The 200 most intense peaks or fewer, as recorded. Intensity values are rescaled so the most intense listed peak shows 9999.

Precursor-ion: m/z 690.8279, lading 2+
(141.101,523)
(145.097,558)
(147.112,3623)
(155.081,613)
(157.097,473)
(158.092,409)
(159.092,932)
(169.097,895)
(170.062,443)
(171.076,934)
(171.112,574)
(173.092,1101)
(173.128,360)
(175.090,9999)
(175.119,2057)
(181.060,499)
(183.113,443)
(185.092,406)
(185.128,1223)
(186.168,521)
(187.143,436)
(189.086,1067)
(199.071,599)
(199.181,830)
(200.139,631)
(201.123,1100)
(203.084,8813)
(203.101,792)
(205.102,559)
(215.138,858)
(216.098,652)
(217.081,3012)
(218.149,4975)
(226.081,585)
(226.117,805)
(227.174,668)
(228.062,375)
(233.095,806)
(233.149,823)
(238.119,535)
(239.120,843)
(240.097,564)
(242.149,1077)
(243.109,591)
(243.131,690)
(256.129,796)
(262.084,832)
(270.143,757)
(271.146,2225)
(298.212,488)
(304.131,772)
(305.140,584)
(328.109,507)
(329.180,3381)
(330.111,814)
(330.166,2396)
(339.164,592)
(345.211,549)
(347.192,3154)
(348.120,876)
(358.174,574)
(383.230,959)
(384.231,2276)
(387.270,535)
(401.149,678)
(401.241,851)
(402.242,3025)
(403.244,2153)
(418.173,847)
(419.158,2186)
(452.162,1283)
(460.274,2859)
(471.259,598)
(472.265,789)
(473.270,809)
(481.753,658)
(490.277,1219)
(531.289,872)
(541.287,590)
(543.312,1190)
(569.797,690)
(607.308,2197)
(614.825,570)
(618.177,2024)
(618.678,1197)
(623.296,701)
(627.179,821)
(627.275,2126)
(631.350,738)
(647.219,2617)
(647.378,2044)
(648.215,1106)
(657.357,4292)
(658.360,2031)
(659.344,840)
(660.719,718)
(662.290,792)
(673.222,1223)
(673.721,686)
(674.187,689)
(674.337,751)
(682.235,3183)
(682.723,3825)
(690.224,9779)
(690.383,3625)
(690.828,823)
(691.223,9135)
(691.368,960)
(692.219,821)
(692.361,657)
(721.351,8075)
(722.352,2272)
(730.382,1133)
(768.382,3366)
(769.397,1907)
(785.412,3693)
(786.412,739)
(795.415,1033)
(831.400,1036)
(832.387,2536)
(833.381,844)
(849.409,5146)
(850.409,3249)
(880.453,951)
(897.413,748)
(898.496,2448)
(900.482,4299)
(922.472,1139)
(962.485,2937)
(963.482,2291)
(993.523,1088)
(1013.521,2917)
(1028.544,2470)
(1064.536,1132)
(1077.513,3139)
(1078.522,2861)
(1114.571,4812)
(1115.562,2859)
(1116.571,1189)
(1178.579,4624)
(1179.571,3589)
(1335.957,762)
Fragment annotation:
- y1, 147.112
- y2, 218.149
- y3, 347.192
- y4, 460.274
- y5, 607.308
- y6, 721.351
- y7, 849.409
- y8, 962.485
- y8^2+, 481.753
- y9, 1077.513
- b2, 203.084
- b3, 304.131
- b4, 419.158
- y2-18, 200.139
- y2-17, 201.123
- y3-18, 329.180
- y3-17, 330.166
- y5-64, 543.312
- y6-64, 657.357
- y7-64, 785.412
- y7-18, 831.400
- y7-17, 832.387
- y8-64, 898.496
- y9-64, 1013.521
- y10-64, 1114.571
- b4-18, 401.149
- a2, 175.090
- prec^2+, 690.828
- internal TD-28, 189.086
- internal TD-18, 199.071
- internal LE-28, 215.138
- internal TD, 217.081
- internal MT, 233.095
- internal LQ, 242.149
- internal QN, 243.109
- internal LE, 243.131
- internal NM(+15.99), 262.084
- internal MTD-18, 330.111
- internal MTD, 348.120
- y6-64 isotope, 658.360
- y6 isotope, 722.352
- y7-64 isotope, 786.412
- y7 isotope, 850.409
- y8 isotope, 963.482
- y9 isotope, 1078.522
Candidates, best first:
- AMTDLQNM(+15.99)LEAK [0.99]
Calculated monoisotopic mass: 1379.6425 Da; Bond coverage: 10 of 11; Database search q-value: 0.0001; Source protein: Golgin A3 (Golga3, D3ZLD5)

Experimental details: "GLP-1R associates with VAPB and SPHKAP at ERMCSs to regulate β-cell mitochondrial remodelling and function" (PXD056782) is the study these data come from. Organism of origin: Rattus norvegicus. The sample: material: beta cell line (insulinoma cells); extract: anti-FLAG co-immunoprecipitate, on-bead tryptic digest. Protein digestion was performed with trypsin. Instrument: Q Exactive (fragmentation by HCD).